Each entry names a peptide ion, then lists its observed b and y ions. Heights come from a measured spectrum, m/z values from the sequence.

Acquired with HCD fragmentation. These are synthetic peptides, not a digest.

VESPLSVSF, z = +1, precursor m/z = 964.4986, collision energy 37
166.086 17 y1
229.118 100 b2
253.118 82 y2
316.150 74 b3
352.187 4 y3
413.203 16 b4
526.287 17 b5
613.319 12 b6
649.356 13 y6
712.388 2 b7

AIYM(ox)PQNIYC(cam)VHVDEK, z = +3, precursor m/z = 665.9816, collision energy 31
147.113 9 y1
185.128 24 b2
276.155 26 y2
314.158 2 y5(2+)
348.192 33 b3
391.182 15 y3
490.251 11 y4
495.227 8 b4
525.240 3 y8(2+)
627.310 25 y5
638.803 2 y10(2+)
702.832 3 y11(2+)
726.378 10 y6
751.359 100 y12(2+)
824.877 7 y13(2+)
886.409 25 y7
1049.472 39 y8
1162.556 11 y9
1276.599 26 y10
1501.710 8 y12

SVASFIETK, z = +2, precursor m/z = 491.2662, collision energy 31
147.113 14 y1
187.108 45 b2
248.160 11 y2
258.145 8 b3
377.203 10 y3
490.287 7 y4
605.329 4 b6
637.356 12 y5
724.388 26 y6
795.425 100 y7